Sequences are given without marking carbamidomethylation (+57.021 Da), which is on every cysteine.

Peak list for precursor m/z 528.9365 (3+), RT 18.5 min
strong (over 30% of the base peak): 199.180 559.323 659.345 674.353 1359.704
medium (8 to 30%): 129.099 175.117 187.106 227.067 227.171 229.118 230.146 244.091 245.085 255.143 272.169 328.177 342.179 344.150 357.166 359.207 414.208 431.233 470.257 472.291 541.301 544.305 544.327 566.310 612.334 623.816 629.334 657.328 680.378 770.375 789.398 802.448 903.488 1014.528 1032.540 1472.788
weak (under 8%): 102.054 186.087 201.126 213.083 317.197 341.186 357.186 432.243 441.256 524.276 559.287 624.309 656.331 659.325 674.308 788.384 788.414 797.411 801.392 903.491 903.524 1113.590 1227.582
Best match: DQILAANAEDLNAAR (confidence 99%)
Modifications: none; Theoretical neutral mass: 1583.7903 Da; Share of listed intensity explained: 22%; Bonds covered: 10 of 14; Order taken from the database: D1-Q2, N7-A8
What each peak is: 175.117 -> y1+ | 317.197 -> y3+ | 431.233 -> y4+ | 544.327 -> y5+ | 659.345 -> y6+ | 788.384 -> y7+ | 244.091 -> b2+ | 470.257 -> b4+ | 541.301 -> b5+ | 612.334 -> b6+ | 797.411 -> b8+ | 414.208 -> y4-NH3+ | 770.375 -> y7-H2O+ | 227.067 -> b2-NH3+ | 524.276 -> b5-NH3+ | 102.054 -> immonium E

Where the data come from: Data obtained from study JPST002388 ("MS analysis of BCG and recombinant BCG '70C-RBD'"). Recorded for this sample: organism: Mycobacterium bovis BCG; medium: Sauton medium; extract: SDS-PAGE gel band, in-gel trypsin digest. Protease: trypsin. Data were collected on TripleTOF 5600.